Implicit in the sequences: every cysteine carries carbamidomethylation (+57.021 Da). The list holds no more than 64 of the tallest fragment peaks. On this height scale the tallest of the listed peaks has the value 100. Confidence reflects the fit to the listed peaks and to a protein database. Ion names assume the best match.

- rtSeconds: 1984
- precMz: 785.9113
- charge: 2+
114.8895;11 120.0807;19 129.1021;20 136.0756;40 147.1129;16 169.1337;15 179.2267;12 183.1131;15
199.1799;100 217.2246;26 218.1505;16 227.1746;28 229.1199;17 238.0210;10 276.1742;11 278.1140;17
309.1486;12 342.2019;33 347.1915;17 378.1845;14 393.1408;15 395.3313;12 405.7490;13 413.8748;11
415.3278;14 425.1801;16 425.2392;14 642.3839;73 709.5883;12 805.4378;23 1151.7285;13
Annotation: y1 (147.1129) | y2 (218.1505) | y3 (347.1915) | y6 (642.3839) | y7 (805.4378) | b2 (227.1746) | b3 (342.2019) | y1-H2O (129.1021) | a2 (199.1799) | int ID (229.1199) | int YN (278.1140) | int DYN (393.1408) | int YNF (425.1801) | int PVVE (425.2392) | immonium F (120.0807) | immonium Y (136.0756)
Leading candidate: IIDYNFYPVVEAK [0.99]
Molecular formula: C76H111N15O21 | Precursor error: +0.1 ppm | Intensity explained: 70% | Bond coverage: 7 of 12 | Organism: Anncaliia algerae | Precursor neutral mass: 1569.808 Da | Order not shown by the fragments: Y4-F6, P8-V10

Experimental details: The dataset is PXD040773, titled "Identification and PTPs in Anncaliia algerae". The analysed material came from Anncaliia algerae. Spores germinated 2 h at 20 °C; polar tubes sonicated and purified by centrifugation; proteins extracted (total SDS/DTT, SDS, or sequential SDS then DTT), trypsin digested; nano-LC C18, Q Exactive HF-X, data-dependent acquisition, Mascot search. Sample conditions: material: purified polar tubes from germinated spores; extract: sequential extract: 2.5% SDS, then 2.5% SDS with 100 mM DTT. The protein sample was treated with trypsin for digestion. Peptide fragmentation: HCD.